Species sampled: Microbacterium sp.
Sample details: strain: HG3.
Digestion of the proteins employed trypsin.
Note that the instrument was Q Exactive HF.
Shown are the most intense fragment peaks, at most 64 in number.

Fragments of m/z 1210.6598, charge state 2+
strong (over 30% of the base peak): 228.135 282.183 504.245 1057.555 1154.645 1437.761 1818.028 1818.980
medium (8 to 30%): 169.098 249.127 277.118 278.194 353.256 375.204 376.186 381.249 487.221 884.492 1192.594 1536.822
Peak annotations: [(1154.65, "y(11)"), (1437.76, "y(14)"), (1536.82, "y(15)"), (1818.03, "y(18)"), (228.14, "b(2)"), (375.20, "b(3)"), (504.25, "b(4)"), (884.49, "b(8)"), (487.22, "b(4)-NH3"), (169.10, "internal PA"), (277.12, "internal FE"), (282.18, "internal PAI"), (376.19, "internal FEV"), (381.25, "internal VPAI")]
Putative peptide: VQFEVPAIVPADPDANVADLLVK (fairly high, 90%)
PTMs: none
Formula: C111H178N26O34
Intensity explained: 83%
Bonds covered: 7 of 22
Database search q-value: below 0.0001
Precursor neutral mass: 2419.305 Da